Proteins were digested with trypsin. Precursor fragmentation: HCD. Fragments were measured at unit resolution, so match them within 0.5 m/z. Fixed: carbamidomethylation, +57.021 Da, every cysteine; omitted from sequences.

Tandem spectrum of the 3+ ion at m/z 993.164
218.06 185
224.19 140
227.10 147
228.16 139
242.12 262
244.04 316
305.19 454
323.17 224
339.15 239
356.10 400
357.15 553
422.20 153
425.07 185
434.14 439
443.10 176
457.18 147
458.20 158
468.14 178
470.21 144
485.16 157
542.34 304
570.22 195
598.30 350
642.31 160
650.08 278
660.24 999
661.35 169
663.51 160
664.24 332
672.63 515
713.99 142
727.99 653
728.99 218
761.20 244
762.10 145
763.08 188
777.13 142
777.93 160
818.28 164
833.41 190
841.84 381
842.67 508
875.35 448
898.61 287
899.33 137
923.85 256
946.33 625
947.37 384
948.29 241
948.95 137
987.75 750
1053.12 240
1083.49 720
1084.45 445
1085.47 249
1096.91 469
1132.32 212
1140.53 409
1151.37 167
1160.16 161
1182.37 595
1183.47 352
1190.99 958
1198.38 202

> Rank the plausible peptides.
KLNELTSSMQGHQVEIVHANTPEESAK
Match probability: 99%

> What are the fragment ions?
[(218.06, "y2"), (305.19, "y3"), (434.14, "y4"), (660.24, "y6"), (761.20, "y7"), (875.35, "y8"), (946.33, "y9"), (1083.49, "y10"), (542.34, "y10²⁺"), (1182.37, "y11"), (923.85, "y17²⁺"), (1053.12, "y19²⁺"), (1096.91, "y20²⁺"), (1140.53, "y21²⁺"), (1190.99, "y22²⁺"), (242.12, "b2"), (356.10, "b3"), (485.16, "b4"), (598.30, "b5"), (664.24, "b12²⁺"), (727.99, "b13²⁺"), (841.84, "b15²⁺"), (898.61, "b16²⁺"), (642.31, "y6-H2O"), (224.19, "b2-H2O"), (339.15, "b3-NH3"), (468.14, "b4-NH3"), (457.18, "a4"), (661.35, "y6 iso1"), (762.10, "y7 iso1"), (947.37, "y9 iso1"), (1084.45, "y10 iso1"), (1183.47, "y11 iso1")]

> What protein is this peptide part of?
Probable phosphate butyryltransferase (yqiS, P54530), residues 51 to 77.

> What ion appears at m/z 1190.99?
m/z 1190.99, ion y22²⁺, the last 22 residues (TSSMQGHQVEIVHANTPEESAK), charge 2+.

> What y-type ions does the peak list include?
y2, y3, y4, y6, y7, y8, y9, y10, y11, y17, y19, y20, y21 and y22.